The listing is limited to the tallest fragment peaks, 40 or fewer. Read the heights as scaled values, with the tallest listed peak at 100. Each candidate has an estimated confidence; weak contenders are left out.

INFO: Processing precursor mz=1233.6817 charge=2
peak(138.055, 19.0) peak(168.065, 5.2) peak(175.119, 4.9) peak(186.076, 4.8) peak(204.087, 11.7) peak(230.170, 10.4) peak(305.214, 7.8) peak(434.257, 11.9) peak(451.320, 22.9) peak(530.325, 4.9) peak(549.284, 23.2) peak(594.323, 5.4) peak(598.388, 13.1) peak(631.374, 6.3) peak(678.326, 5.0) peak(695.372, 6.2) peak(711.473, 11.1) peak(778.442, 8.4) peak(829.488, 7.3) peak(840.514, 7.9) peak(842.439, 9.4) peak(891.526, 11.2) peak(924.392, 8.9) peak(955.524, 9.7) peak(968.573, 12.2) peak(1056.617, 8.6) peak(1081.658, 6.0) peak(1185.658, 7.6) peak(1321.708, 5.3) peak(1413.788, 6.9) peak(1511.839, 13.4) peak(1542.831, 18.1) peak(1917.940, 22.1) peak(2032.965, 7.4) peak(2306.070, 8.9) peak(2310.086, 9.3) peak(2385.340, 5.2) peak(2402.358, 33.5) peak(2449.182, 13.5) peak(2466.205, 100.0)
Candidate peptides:
1. (tmtpro)-MSATFIGNSTAIQELFK(tmtpro), 0.45
2. (tmtpro)-M(ox)AATFIGNSTAIQELFK(tmtpro), 0.25
3. (tmtpro)-MASTFIGNSTAIQELFK(tmtpro), 0.20
Different peptides fit this precursor.
Precursor neutral mass: 2465.349 Da
Fragment matches (top candidate): 451.320 (y1+); 598.388 (y2+); 711.473 (y3+); 840.514 (y4+); 968.573 (y5+); 1081.658 (y6+); 1511.839 (y11+); 594.323 (b3+); 695.372 (b4+); 842.439 (b5+); 955.524 (b6+); 305.214 (whole tag)

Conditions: The material is from Rattus norvegicus. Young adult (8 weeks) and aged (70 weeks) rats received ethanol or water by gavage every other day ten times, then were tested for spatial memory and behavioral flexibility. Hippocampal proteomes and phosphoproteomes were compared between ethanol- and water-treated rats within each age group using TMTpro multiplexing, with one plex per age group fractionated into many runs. Experimental condition: material: hippocampus; time: young adult (8 weeks old at start); tmt mix: ethanol gavage and water gavage rats; fraction: 13. The protease used was trypsin. The peptides were measured on Q Exactive HF.